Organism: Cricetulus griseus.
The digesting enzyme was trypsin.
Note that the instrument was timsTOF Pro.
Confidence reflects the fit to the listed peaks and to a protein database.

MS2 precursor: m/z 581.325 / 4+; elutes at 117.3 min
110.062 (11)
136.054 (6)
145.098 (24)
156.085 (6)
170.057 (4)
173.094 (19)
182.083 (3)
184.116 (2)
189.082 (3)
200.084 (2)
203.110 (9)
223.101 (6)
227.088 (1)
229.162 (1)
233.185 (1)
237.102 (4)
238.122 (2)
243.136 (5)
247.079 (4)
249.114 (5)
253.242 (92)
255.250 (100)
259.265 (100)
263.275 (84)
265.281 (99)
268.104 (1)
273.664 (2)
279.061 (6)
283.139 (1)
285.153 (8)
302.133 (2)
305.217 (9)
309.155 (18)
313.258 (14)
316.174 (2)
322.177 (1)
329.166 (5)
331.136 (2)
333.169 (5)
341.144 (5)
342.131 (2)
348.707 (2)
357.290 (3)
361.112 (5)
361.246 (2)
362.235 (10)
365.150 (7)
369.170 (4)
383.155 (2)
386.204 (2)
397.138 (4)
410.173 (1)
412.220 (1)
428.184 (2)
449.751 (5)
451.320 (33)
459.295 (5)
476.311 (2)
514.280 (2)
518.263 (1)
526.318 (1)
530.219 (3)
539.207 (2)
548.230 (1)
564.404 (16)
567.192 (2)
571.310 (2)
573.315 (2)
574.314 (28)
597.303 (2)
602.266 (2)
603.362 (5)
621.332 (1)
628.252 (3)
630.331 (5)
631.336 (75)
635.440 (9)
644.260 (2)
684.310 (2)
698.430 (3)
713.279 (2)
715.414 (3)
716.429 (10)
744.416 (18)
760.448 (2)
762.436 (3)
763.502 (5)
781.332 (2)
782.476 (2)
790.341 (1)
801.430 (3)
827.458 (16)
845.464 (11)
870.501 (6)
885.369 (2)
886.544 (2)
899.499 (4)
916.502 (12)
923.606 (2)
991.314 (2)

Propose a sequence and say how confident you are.
(tmtpro)-GPDGLTALEATDNQAIK(tmtpro)
Assignment confidence: 99%

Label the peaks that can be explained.
internal EAT at 302.133, b1 at 362.235, y1 at 451.320, y2 at 564.404, b3 at 574.314, b4 at 631.336, y3 at 635.440, a5 at 716.429, b5 at 744.416, y4 at 763.502, b6-18 at 827.458, b6 at 845.464, b7 at 916.502